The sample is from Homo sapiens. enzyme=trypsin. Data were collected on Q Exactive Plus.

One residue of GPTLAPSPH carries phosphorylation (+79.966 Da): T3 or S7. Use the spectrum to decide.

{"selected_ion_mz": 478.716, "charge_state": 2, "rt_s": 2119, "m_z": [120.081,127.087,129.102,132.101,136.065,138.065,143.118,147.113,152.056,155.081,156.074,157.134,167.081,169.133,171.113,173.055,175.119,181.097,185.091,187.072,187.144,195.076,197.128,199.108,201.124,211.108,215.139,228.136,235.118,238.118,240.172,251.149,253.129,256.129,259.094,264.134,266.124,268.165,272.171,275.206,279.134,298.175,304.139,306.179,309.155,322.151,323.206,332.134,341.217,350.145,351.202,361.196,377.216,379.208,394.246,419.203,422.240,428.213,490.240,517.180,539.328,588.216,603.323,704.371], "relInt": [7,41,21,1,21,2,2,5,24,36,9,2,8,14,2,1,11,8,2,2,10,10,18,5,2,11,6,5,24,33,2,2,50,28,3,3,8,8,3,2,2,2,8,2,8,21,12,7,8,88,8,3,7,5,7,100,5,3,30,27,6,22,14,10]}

Result: site S7, GPTLAPS[Phospho]PH. Compatible with b3 at 256.129, y4 at 517.180 and y5 at 588.216: S7. Not compatible: T3.

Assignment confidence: 99%
Ions assigned: 127.087 -> a2, 138.065 -> y1-H2O, 155.081 -> b2, 156.074 -> y1, 171.113 -> internal PT-CO, 181.097 -> internal PT-H2O, 187.144 -> internal TL-CO, 197.128 -> internal TL-H2O, 199.108 -> internal PT, 215.139 -> internal TL, 228.136 -> a3, 235.118 -> y2-H2O, 238.118 -> b3-H2O, 253.129 -> y2, 256.129 -> b3, 259.094 -> y4++, 322.151 -> y3-H3PO4, 351.202 -> b4-H2O, 419.203 -> y4-H3PO4, 422.240 -> b5-H2O, 490.240 -> y5-H3PO4, 517.180 -> y4, 588.216 -> y5, 603.323 -> y6-H3PO4, 704.371 -> y7-H3PO4